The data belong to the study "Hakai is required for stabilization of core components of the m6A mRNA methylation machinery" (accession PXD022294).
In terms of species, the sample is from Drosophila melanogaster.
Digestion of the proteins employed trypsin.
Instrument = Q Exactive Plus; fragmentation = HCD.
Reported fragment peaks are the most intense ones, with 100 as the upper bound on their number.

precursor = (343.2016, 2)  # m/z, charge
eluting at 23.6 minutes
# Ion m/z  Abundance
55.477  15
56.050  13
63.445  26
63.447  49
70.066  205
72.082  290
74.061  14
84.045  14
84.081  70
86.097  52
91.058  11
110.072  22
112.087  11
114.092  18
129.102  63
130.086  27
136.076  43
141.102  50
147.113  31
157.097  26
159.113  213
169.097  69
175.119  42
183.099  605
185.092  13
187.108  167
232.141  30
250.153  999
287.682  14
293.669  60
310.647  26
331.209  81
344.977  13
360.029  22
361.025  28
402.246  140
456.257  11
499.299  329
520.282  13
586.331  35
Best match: VSPAVGR, probability 0.99
Formula: C29H52N10O9
Calculated monoisotopic mass: 684.3919 Da
Explained intensity: 70%
Organism: Drosophila melanogaster
Observed mass: 684.389 Da
Order not fixed by the main ion series: none
Matched peaks: 175.119 -> y(1), 232.141 -> y(2), 331.209 -> y(3), 402.246 -> y(4), 499.299 -> y(5), 250.153 -> y(5)++, 586.331 -> y(6), 293.669 -> y(6)++, 187.108 -> b(2), 169.097 -> b(2)-H2O, 159.113 -> a(2), 129.102 -> VG-CO internal, 157.097 -> VG internal, 185.092 -> SP internal, 70.066 -> P immonium, 72.082 -> V immonium, 112.087 -> R-NH3 immonium